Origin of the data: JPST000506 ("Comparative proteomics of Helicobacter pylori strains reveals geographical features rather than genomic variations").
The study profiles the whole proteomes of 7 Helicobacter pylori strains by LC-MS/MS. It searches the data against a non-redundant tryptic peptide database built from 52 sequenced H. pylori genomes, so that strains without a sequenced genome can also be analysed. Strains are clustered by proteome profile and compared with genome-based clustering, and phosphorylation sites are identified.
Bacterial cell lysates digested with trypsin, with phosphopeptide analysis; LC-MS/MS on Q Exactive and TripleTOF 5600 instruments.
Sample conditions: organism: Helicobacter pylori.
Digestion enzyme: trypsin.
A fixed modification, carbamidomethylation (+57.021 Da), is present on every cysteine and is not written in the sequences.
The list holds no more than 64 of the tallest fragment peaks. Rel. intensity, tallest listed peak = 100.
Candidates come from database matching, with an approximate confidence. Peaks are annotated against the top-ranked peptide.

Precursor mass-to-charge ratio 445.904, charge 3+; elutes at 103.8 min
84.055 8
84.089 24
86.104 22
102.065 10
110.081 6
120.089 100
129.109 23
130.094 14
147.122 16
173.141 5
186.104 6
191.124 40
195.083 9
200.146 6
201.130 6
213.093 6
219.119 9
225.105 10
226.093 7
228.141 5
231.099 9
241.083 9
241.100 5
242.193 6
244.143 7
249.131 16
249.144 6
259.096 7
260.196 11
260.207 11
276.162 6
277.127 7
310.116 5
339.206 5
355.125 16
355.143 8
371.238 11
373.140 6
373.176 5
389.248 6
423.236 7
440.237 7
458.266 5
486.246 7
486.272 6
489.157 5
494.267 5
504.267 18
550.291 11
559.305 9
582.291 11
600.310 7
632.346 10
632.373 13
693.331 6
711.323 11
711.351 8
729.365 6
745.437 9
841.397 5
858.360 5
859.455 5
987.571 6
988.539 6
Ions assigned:
| m/z | ion |
|---|---|
| 260.196 | y2 +IK |
| 504.267 | y4 +DE |
| 632.373 | y5 +K |
| 745.437 | y6 +L |
| 988.539 | y8 +EN |
| 550.291 | y9-H2O++ |
What it could be:
- AFEENLKDEIK (90%)
PTMs: none; Chemical formula: C59H94N14O21; Theoretical neutral mass: 1334.6718 Da; Matched intensity: 10%; Bond coverage: 5 of 10; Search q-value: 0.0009; Protein's organism: Helicobacter pylori; Residues the ladder does not order: A1-E3, E4-N5, D8-E9, I10-K11